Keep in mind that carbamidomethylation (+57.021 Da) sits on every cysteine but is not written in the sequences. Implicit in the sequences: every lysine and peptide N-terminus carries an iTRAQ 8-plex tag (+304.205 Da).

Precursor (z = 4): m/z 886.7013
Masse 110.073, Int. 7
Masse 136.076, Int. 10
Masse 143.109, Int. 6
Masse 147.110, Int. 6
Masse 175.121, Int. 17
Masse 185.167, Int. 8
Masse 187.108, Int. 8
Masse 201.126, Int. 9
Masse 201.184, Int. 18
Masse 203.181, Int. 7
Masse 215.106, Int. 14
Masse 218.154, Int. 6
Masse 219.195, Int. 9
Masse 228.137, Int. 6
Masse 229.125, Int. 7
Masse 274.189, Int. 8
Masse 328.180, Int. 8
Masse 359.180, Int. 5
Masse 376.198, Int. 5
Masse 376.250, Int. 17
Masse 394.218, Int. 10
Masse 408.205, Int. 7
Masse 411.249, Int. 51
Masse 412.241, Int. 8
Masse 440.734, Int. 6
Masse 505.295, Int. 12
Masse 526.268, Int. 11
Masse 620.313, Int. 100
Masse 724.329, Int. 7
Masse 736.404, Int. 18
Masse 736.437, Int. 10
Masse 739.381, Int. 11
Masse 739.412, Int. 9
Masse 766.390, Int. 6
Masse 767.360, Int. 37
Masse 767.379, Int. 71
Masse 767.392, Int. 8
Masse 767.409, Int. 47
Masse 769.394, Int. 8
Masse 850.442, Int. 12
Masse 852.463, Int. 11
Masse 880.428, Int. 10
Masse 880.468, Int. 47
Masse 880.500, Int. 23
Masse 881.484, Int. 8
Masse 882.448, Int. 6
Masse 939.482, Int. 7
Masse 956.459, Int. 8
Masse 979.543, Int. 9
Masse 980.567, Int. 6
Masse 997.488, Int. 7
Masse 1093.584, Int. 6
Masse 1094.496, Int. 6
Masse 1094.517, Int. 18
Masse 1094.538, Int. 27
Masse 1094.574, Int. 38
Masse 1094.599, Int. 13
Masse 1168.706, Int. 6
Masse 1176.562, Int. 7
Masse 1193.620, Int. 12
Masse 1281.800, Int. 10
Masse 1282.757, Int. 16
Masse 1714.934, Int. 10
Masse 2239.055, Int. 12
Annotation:
175.12: y1 +R
274.19: y2 +V
411.25: y3 +H
526.27: y4 +D
736.40: y6 +PI
850.44: y7 +N
1282.76: y8 +K
939.48: y13++
376.25: b1 +A
505.30: b2 +E
620.31: b3 +D
767.39: b4 +F
880.47: b5 +I
979.54: b6 +V
1094.57: b7 +D
1193.62: b8 +V
394.22: y3-NH3
882.45: parent-NH3++++
228.14: int(IN)
110.07: imm. H
136.08: imm. Y
Likeliest peptide: AEDFIVDVINMDYGMEDKNPIDHVR (99%)
Formula: C141[13C]14H243N39[15N]2O49S2; Explained intensity: 44%; Neutral mass: 3542.776 Da

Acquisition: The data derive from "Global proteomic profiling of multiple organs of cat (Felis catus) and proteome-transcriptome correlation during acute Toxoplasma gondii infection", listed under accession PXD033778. Source species: Felis catus. Conditions of this sample: time: 7 days post-infection. Enzymatic digestion was performed using trypsin. Spectra from TripleTOF 5600.